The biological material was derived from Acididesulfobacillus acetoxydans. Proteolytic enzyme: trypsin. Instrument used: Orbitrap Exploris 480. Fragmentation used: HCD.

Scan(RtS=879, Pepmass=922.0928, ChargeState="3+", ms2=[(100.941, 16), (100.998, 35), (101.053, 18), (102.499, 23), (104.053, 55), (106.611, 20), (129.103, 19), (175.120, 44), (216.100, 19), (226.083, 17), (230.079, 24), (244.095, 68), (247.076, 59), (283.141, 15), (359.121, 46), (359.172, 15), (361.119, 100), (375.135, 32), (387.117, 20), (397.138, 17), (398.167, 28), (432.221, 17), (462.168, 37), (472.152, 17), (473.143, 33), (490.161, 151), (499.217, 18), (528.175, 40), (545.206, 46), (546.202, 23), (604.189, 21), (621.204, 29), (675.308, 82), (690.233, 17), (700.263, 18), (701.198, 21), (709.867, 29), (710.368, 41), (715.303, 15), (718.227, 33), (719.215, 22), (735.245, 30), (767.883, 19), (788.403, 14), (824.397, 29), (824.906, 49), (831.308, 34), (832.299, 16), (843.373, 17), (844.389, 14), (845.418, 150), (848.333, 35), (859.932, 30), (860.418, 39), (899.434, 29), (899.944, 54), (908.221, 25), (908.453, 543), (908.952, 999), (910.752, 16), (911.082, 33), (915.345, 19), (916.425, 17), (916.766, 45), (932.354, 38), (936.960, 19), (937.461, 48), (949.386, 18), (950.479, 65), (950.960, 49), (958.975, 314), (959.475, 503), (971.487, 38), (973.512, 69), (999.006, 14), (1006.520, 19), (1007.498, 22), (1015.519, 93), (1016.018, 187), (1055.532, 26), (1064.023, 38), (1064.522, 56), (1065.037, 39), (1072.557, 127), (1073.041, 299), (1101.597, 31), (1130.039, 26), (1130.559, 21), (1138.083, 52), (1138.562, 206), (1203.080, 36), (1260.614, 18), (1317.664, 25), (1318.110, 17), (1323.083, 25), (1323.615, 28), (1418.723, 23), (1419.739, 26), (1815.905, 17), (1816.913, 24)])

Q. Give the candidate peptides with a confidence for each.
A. MDNEMNLTPANDTSEKKGIGGEQER
Match confidence: 99%

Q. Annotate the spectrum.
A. 104.053 is M immonium | 175.120 is y1+ | 226.083 is GGE-H2O internal | 244.095 is GGE internal | 247.076 is b2+ | 283.141 is PAN internal | 359.121 is DNE internal | 361.119 is b3+ | 375.135 is NEM internal | 398.167 is PAND internal | 432.221 is y3+ | 462.168 is a4+ | 472.152 is b4-H2O+ | 473.143 is b4-NH3+ | 490.161 is b4+ | 499.217 is PANDT internal | 604.189 is b5-NH3+ | 621.204 is b5+ | 675.308 is y6+ | 709.867 is y13++ | 710.368 is y13++ isotope | 718.227 is b6-NH3+ | 735.245 is b6+ | 788.403 is y7+ | 824.397 is y15++ | 831.308 is b7-NH3+ | 845.418 is y8+ | 848.333 is b7+ | 859.932 is y16++ | 899.434 is y17-H2O++ | 899.944 is y17-NH3++ | 908.453 is y17++ | 908.952 is y17++ isotope | 916.425 is parent-NH3+++ | 916.766 is parent-NH3+++ isotope | 932.354 is b8-NH3+ | 949.386 is b8+ | 950.479 is y18-NH3++ | 958.975 is y18++ | 959.475 is y18++ isotope | 973.512 is y9+ | 1006.520 is y19-H2O++ | 1015.519 is y19++ | 1016.018 is y19++ isotope | 1064.023 is y20-NH3++ | 1064.522 is y20-NH3++ isotope | 1072.557 is y20++ | 1101.597 is y10+ | 1317.664 is y12+ | 1418.723 is y13+ | 1815.905 is y17+ | 1816.913 is y17+ isotope